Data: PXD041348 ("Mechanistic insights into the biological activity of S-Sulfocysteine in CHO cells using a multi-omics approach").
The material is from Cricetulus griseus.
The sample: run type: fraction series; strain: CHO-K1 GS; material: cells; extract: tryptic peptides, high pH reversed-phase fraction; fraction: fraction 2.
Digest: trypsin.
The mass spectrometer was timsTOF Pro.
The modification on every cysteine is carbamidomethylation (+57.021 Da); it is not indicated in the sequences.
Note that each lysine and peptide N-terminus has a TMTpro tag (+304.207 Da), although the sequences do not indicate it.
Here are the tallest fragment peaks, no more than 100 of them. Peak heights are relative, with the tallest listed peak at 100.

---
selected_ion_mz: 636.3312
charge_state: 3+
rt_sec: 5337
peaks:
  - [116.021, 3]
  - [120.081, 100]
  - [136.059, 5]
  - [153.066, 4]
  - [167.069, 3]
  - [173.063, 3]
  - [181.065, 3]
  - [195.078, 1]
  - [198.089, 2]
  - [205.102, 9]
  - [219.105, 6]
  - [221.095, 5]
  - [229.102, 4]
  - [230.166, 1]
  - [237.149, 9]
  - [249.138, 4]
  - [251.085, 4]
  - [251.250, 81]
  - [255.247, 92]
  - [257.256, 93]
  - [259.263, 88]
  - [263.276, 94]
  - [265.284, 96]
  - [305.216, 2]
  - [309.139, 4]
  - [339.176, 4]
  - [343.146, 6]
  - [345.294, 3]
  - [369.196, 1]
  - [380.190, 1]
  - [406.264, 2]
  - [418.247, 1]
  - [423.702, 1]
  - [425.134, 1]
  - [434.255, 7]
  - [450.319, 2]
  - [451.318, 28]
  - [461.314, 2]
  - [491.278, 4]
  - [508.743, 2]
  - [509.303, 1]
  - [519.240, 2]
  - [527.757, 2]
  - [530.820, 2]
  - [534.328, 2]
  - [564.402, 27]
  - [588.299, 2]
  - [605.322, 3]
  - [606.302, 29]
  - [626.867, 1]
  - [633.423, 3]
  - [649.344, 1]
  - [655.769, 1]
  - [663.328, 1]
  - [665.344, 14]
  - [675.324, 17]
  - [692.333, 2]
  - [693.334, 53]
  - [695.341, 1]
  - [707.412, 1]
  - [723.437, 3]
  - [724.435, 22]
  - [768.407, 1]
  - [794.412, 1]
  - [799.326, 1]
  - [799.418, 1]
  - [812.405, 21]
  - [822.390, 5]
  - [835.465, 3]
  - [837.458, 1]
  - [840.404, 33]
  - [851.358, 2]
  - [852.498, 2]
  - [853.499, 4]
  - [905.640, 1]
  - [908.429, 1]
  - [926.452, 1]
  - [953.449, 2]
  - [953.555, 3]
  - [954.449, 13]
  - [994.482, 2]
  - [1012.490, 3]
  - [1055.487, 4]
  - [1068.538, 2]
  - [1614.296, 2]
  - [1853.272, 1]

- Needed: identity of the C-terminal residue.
  Lysine, K.

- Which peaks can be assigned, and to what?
  y1 +K 451.318
y2 +L 564.402
y3 +C 724.435
y4 +Q 852.498
b1 +E 434.255
b2 +G 491.278
b3 +D 606.302
b4 +S 693.334
b5 +F 840.404
b6 +N 954.449
b7 +T 1055.487
y3-NH3 707.412
y4-NH3 835.465
b3-H2O 588.299
b4-H2O 675.324
b5-H2O 822.390
a1 406.264
a4 665.344
a5 812.405
a6 926.452
immonium F 120.081
intact tag 305.216

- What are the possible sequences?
  EGDSFNTQCLK
Confidence in the match: 99%

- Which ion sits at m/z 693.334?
  That's b4 at m/z 693.334, in other words the first 4 residues (EGDS), charge 1+.

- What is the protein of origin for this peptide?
  Trafficking protein particle complex subunit 12 (Trappc12, G3I3C3), residues 785 to 795.

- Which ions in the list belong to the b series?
  b1, b2, b3, b4, b5, b6 and b7.